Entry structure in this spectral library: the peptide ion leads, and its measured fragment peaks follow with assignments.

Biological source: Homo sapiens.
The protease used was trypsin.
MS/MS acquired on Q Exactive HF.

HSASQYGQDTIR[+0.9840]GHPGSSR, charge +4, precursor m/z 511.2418
169.061|5.8,175.119|8.5 [y1],186.087|18.5 [int. GQ],187.144|11.6,195.088|9.5 [int. GH],217.082|8.6 [int. DT],221.092|5.7 [int. YG],225.098|25.6 [b2],
228.171|4.9,244.093|5.1 [int. QD],247.111|15.0 [b5-18^2],252.132|11.2 [y5^2],256.115|5.8 [b5^2],284.087|8.0,296.135|13.4 [b3],306.133|7.4,
312.155|8.6,315.137|9.4,320.661|4.5 [y6^2],337.648|9.2 [b6^2],349.176|16.7 [y7^2],349.673|5.9,365.157|15.3 [b4-18],382.187|12.5,
383.166|15.9 [b4],400.194|22.8,406.208|15.0 [y4],417.875|4.6,419.202|15.3 [y8-17^2],427.715|15.2 [y8^2],462.754|5.1,475.203|4.6,
475.744|10.7 [y9-17^2],483.234|5.9,484.260|10.8 [y9^2],493.215|40.6 [b5-18],502.774|6.5,503.258|100.0 [y5],513.291|5.5,526.267|8.8 [y10-17^2],
534.781|16.7 [y10^2],561.784|5.1,570.790|18.1,583.783|18.6 [y11-17^2],592.294|20.1 [y11^2],626.312|7.0,639.304|9.1,640.317|16.3 [y6],
646.298|9.3 [a6],647.812|7.4 [y12-17^2],654.820|7.0,657.262|6.8 [b6-17],663.330|9.9,667.812|6.9,674.289|18.7 [b6],676.321|13.1 [y13-17^2],
684.835|8.2 [y13^2],697.338|85.3 [y7],731.310|12.7 [b7],811.417|11.9,822.430|5.6,837.399|12.2 [y8-17],854.422|12.8 [y8],893.466|8.8
Confidence: probable, 90%